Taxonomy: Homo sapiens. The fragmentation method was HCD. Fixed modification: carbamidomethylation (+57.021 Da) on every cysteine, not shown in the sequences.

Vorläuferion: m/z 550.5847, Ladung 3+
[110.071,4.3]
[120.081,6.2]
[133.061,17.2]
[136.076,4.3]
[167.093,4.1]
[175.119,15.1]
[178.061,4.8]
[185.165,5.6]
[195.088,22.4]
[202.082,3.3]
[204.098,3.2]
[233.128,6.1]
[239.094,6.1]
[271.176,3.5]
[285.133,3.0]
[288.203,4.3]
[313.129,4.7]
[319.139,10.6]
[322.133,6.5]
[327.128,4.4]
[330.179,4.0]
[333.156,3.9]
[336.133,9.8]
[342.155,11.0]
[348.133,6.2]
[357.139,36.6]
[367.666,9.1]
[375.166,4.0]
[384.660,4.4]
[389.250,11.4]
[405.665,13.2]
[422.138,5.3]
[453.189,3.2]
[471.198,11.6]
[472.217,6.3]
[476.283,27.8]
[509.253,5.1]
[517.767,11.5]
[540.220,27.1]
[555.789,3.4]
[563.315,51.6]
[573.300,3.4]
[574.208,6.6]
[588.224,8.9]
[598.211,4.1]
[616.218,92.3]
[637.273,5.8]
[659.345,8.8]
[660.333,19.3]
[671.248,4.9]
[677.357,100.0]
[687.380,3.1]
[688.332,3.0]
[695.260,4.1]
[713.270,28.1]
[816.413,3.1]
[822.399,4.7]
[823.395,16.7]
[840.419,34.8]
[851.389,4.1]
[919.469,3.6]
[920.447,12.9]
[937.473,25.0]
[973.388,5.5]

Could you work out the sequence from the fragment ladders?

With m/z 550.5847 and charge 3+, the precursor has a neutral mass of 1648.732 Da.

y series from the C-terminal end, starting value H2O + H+ (19.018):
y1 175.119: +156.101 = R
y2 288.203: +113.084 = L/I
y3 389.250: +101.047 = T
y4 476.283: +87.033 = S
y5 563.315: +87.032 = S
y6 677.357: +114.042 = N
y7 840.419: +163.062 = Y
y8 937.473: +97.054 = P
Intact peptide (MH+) less the final y ion: 712.27 = an open gap

b ladder as read from the N-terminus, with a proton (1.007) as the base:
b? 616.218: +615.211 = an open gap
b? 713.270: +97.052 = P
b? 973.388: +260.118 = a gap (could be L/I + M(+15.99), or P + Y, in either order)

Reading, N- to C-terminus: [615.211]PPYNSSTLR (unresolved stretches are given as masses). I and L are not distinguished.

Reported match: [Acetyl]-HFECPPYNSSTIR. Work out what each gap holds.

615.211 = [Acetyl]-HFEC[Carbamidomethyl] (calculated 615.211)
Whole peptide: calculated 1648.730 Da, measured 1648.732.

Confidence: 99%
Identified fragments: imm(H) 110.071, imm(F) 120.081, imm(Y) 136.076, y1+ 175.119, int(NS) 202.082, y2-NH3+ 271.176, y2+ 288.203, y6-H2O++ 330.179, b5-H2O++ 348.133, b5++ 357.139, int(PYN) 375.166, y3+ 389.250, b6++ 405.665, int(PPYN) 472.217, y4+ 476.283, y9-NH3++ 509.253, y9++ 517.767, y5+ 563.315, a4+ 588.224, b4-H2O+ 598.211, b4+ 616.218, y6-H2O+ 659.345, y6-NH3+ 660.333, y6+ 677.357, b5-H2O+ 695.260, b5+ 713.270, y7-NH3+ 823.395, y7+ 840.419, y8-H2O+ 919.469, y8-NH3+ 920.447, y8+ 937.473, b7+ 973.388